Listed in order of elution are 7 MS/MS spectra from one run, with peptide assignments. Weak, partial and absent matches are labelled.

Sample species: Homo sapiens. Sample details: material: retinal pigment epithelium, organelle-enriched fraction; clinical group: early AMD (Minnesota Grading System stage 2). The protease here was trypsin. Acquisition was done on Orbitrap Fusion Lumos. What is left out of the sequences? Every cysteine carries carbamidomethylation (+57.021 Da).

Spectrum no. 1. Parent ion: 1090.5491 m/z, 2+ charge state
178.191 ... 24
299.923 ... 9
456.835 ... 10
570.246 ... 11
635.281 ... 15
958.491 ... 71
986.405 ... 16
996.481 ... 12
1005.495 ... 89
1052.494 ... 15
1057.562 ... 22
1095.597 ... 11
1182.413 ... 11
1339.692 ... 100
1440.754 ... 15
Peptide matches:
* VAPGPSSGSTPGQVPGSSALSSPR 60%
Peak labels: y10 = 958.491 | y11 = 1057.562 | y14 = 1339.692 | y22 2+ = 1005.495 | y22-H2O 2+ = 996.481

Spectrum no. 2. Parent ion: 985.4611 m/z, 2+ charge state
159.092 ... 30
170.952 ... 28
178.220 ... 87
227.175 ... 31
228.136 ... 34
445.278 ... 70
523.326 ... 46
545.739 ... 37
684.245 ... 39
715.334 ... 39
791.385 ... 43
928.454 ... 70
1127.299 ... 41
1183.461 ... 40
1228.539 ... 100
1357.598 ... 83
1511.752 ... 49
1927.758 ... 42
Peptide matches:
* ILEAWEANDHTQAAGGMR 90%
Elemental formula: C83H128N26O28S; Error: -1.8 ppm; Order taken from the database: E3-W5, A7-D9, T11-R18
Peak labels: y8 = 791.385 | y9 = 928.454 | y12 = 1228.539 | y13 = 1357.598 | b2 = 227.175 | immonium W = 159.092

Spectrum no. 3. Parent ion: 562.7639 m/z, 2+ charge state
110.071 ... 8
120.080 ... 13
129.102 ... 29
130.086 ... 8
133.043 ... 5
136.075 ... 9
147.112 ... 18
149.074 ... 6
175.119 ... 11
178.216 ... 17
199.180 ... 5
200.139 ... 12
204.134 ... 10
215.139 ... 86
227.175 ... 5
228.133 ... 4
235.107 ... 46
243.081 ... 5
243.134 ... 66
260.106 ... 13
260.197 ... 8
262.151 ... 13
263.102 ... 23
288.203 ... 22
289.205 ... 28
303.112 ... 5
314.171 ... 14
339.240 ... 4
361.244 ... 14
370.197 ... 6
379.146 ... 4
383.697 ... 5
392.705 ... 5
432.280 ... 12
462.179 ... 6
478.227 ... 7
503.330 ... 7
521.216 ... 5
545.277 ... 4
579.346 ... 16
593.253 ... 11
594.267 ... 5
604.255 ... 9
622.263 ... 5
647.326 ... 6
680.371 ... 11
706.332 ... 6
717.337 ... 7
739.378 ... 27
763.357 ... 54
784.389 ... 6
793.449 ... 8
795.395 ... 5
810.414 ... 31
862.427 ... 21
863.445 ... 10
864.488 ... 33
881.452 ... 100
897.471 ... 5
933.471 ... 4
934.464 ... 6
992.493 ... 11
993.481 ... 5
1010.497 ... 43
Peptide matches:
* DFVGLDTDSR 99%
Elemental formula: C47H73N13O19; Error: -1.2 ppm; Order taken from the database: D1-F2, T7-D8
Peak labels: y1 = 175.119 | y2 = 262.151 | y4 = 478.227 | y5 = 593.253 | y6 = 706.332 | y7 = 763.357 | y8 = 862.427 | b2 = 263.102 | a2 = 235.107 | immonium F = 120.080
Likely interfering peptide: IEAACFATIK/2 at m/z 562.29, with y1 = 147.112 | b2 = 243.134 | y2 = 260.197 | b3 = 314.171 | y3 = 361.244 | y4 = 432.280 | y5 = 579.346 | y6 = 739.378 | y7 = 810.414 | y8 = 881.452 | y9 = 1010.497

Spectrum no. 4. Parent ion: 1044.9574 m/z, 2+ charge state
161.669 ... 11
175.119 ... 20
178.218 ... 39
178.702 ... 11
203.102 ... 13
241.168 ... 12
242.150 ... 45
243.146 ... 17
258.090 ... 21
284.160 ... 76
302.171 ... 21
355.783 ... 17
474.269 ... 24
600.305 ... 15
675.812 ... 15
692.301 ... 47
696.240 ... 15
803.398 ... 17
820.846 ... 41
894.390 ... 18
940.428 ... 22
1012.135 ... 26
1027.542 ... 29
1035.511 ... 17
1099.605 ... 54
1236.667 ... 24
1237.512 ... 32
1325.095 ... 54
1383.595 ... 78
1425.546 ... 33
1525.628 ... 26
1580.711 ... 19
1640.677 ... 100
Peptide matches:
* TTVFPCPGCEHDVDLGER 90%
Elemental formula: C87H133N25O31S2; Error: -1.8 ppm; Order taken from the database: P5-C6, P7-H11, D12-D14, L15-E17
Peak labels: y1 = 175.119 | y4 = 474.269 | y7 = 803.398 | y12 = 1383.595 | y12 2+ = 692.301 | y14 = 1640.677 | y14 2+ = 820.846 | y15 2+ = 894.390 | b2 = 203.102 | b3 = 302.171 | y13-H2O = 1525.628 | b3-H2O = 284.160 | internal PC = 258.090 | internal PGCEHD = 696.240

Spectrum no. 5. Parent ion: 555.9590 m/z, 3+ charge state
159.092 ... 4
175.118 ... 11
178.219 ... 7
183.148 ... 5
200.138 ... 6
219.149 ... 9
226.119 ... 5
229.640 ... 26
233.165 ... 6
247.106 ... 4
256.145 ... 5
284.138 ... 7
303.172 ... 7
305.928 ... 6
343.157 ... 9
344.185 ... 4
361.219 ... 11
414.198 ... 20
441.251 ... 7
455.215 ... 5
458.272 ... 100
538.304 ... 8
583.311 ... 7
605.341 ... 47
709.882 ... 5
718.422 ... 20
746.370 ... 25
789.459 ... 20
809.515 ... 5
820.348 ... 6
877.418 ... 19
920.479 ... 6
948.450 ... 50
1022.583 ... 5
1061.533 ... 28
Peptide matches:
* KPLEDYMALFPSVR 99%
Elemental formula: C77H120N18O21S; Error: -2.7 ppm; Order taken from the database: K1-D5, S12-V13
Peak labels: y1 = 175.118 | y3 = 361.219 | y4 = 458.272 | y4 2+ = 229.640 | y5 = 605.341 | y5 2+ = 303.172 | y6 = 718.422 | y7 = 789.459 | b5 = 583.311 | b6 = 746.370 | b7 = 877.418 | b8 = 948.450 | b9 = 1061.533 | y4-NH3 = 441.251 | internal PLED = 455.215

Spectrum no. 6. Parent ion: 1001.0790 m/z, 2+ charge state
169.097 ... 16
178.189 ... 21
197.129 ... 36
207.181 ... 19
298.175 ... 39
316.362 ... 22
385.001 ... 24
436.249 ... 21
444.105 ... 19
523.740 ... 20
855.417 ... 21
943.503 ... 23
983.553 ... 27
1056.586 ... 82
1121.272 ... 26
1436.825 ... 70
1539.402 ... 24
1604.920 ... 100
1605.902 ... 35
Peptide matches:
* VPVTPAPAVIPILVIACDR 60%
Peak labels: y9 = 1056.586 | y13 = 1436.825 | y15 = 1604.920 | b2 = 197.129 | internal PA = 169.097 | internal PVT = 298.175

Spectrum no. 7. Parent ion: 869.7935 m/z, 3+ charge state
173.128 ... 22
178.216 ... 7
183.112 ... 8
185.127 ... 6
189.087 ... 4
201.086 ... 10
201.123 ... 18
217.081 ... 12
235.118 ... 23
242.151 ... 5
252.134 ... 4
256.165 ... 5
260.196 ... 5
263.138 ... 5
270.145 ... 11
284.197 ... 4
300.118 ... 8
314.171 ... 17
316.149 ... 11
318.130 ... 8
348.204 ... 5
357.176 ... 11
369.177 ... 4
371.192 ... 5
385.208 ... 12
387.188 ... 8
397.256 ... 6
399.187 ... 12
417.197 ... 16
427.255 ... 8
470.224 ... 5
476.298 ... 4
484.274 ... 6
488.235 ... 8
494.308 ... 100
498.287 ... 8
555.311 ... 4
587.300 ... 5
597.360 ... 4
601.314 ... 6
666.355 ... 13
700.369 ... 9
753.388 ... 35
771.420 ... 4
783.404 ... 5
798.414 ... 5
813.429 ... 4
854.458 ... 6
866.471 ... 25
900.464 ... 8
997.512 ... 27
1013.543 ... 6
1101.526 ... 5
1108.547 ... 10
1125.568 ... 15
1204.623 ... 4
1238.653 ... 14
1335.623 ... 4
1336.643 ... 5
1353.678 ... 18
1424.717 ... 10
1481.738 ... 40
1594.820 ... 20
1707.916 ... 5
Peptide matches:
* VTSEVALAEILGADLQMLSGDPHLK 98%
Elemental formula: C114H191N29O38S; Error: -1.5 ppm; Order taken from the database: V1-T2, S3-E4, V5-A6, L7-A8, G20-D21, L24-K25
Peak labels: y2 = 260.196 | y3 = 397.256 | y4 = 494.308 | y6 = 666.355 | y7 = 753.388 | y8 = 866.471 | y9 = 997.512 | y10 = 1125.568 | y11 = 1238.653 | y12 = 1353.678 | y13 = 1424.717 | y14 = 1481.738 | y15 = 1594.820 | y16 = 1707.916 | y16 2+ = 854.458 | b2 = 201.123 | b4 = 417.197 | b6 = 587.300 | b8 = 771.420 | b9 = 900.464 | b10 = 1013.543 | y4-H2O = 476.298 | y10-NH3 = 1108.547 | y12-NH3 = 1336.643 | b2-H2O = 183.112 | b3-H2O = 270.145 | b4-H2O = 399.187 | a2 = 173.128 | internal AL = 185.127 | internal TS = 189.087 | internal AE = 201.086 | internal SE = 217.081 | internal PH = 235.118 | internal LQ = 242.151 | internal ALA = 256.165 | internal VAL = 284.197 | internal TSE-H2O = 300.118 | internal LAE = 314.171 | internal SEV = 316.149 | internal TSE = 318.130 | internal PHL = 348.204 | internal DLQ = 357.176 | internal ALAE = 385.208 | internal SEVA = 387.188 | internal LAEI = 427.255